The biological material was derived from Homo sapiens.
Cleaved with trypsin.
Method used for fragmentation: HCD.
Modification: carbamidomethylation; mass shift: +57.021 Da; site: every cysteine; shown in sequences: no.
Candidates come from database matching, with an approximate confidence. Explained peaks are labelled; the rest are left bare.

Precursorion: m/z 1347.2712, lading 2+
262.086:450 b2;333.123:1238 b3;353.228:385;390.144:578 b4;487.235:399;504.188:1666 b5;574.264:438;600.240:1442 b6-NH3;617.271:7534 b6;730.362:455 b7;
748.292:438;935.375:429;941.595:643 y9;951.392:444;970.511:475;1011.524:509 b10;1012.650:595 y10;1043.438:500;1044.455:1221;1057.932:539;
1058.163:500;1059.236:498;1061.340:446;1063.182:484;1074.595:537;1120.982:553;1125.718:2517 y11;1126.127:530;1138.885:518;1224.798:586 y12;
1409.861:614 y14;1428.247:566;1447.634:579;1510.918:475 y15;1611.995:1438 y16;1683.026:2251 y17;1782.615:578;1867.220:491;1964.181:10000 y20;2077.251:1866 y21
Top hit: [+43.0058]-SMAGNIIPAIATTNAVIAGLIVLEGLK
Certainty: 99%
Modifications: carbamylation on the N-terminus | Precursor mass error: +3.0 ppm | Matched intensity: 75% | Bonds covered: 14 of 26 | Protein match: SUMO-activating enzyme subunit 2 (UBA2, Q9UBT2) | Residues: 378-404 | Species: Homo sapiens | Residues the ladder does not order: S1-M2, P8-I10, N14-A15, G19-K27